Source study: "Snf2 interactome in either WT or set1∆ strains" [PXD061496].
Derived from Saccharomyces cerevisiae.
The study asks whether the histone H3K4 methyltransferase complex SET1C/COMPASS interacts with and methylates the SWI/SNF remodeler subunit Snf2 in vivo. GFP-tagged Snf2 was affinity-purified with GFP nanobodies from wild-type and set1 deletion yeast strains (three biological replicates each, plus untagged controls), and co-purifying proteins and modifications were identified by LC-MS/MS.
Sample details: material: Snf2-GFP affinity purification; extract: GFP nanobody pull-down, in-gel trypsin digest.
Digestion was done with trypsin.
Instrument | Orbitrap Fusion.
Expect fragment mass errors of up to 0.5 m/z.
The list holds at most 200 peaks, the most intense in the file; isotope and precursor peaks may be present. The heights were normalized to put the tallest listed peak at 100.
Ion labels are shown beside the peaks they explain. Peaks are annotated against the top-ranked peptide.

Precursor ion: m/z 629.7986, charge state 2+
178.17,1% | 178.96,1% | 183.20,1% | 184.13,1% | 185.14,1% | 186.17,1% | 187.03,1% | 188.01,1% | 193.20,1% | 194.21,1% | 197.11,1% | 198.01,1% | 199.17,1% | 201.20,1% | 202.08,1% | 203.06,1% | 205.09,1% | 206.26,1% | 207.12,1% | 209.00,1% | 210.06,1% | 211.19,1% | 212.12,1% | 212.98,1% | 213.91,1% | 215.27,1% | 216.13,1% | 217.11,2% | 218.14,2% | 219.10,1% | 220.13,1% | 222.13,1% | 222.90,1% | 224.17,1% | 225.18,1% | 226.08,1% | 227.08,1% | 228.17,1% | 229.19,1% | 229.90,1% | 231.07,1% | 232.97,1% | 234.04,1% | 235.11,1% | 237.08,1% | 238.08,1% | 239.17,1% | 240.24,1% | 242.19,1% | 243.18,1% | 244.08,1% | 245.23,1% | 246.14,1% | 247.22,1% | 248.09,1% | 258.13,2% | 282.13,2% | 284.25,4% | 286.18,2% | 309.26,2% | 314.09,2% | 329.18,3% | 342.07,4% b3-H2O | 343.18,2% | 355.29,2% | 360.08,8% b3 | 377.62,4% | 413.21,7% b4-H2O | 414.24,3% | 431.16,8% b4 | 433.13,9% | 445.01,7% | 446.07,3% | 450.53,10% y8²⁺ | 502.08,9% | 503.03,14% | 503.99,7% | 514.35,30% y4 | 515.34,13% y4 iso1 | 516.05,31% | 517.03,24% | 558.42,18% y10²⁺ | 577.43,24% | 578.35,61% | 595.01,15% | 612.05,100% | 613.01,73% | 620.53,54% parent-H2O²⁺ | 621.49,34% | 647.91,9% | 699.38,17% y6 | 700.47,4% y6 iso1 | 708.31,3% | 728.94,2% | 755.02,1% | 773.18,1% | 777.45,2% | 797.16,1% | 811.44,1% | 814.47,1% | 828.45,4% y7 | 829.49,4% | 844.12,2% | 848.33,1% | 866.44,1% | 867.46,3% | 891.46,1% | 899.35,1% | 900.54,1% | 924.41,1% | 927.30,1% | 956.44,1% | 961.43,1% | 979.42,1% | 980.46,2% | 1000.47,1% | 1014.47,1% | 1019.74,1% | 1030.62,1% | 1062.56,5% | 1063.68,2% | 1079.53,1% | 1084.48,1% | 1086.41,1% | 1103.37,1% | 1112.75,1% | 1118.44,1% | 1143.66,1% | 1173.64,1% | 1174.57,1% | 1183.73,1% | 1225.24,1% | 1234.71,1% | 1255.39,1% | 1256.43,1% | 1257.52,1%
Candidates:
1. [+27.9949]-DTDAEGKPLER - 70%
2. DT[+27.9949]DAEGKPLER - 15%
From protein: Elongation factor 2 (EFT1, P32324)
Residues: 261-271
Precursor neutral mass: 1257.583 Da